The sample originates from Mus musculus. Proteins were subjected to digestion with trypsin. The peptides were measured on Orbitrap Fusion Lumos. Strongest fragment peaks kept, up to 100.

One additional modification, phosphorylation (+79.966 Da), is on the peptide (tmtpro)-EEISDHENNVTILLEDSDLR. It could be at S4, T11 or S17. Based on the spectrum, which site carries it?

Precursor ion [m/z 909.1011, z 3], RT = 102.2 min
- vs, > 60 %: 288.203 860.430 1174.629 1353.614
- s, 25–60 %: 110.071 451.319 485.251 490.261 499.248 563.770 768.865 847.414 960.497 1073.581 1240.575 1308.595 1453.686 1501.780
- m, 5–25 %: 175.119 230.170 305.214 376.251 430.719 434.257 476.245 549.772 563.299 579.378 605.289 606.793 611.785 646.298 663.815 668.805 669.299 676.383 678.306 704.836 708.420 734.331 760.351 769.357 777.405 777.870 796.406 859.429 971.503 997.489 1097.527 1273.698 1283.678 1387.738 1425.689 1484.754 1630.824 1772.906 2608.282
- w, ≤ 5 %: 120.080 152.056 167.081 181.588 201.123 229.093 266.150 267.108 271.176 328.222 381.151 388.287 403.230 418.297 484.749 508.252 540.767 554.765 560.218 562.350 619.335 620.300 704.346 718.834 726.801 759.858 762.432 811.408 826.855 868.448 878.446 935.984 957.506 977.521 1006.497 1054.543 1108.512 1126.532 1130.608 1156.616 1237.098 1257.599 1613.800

A modification at S4 accounts for y10+ at 1174.629, y11+ at 1273.698 and y13+ at 1501.780, whereas one at T11 does not. Evidence: y4+ at 490.261, y8+ at 960.497 and y10+ at 1174.629. Fits S4. Does not fit S17. Result: site S4, (tmtpro)-EEIS(ph)DHENNVTILLEDSDLR.

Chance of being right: 99%
Fragment ions: y1+ at 175.12 | y2+ at 288.20 | y3+ at 403.23 | y4+ at 490.26 | y5+ at 605.29 | y6+ at 734.33 | y7+ at 847.41 | y8+ at 960.50 | y9+ at 1073.58 | y10+ at 1174.63 | y11+ at 1273.70 | y12+ at 1387.74 | y13+ at 1501.78 | y14+ at 1630.82 | b1+ at 434.26 | b2+ at 563.30 | b3+ at 676.38 | b9++ at 726.80 | b11++ at 826.86 | y2-NH3+ at 271.18 | y10-H2O+ at 1156.62 | y13-NH3+ at 1484.75 | y14-NH3+ at 1613.80 | y19-H3PO4++ at 1097.53 | b5-H3PO4+ at 860.43 | b6-H3PO4+ at 997.49 | b6-H3PO4++ at 499.25 | b7-H3PO4+ at 1126.53 | b7-H3PO4++ at 563.77 | b8-H3PO4+ at 1240.58 | b10-H3PO4+ at 1453.69 | b11-H3PO4++ at 777.87 | VT internal at 201.12 | NN internal at 229.09 | HE internal at 267.11 | TIL internal at 328.22 | HEN internal at 381.15 | immonium H at 110.07 | cleaved tag at 305.21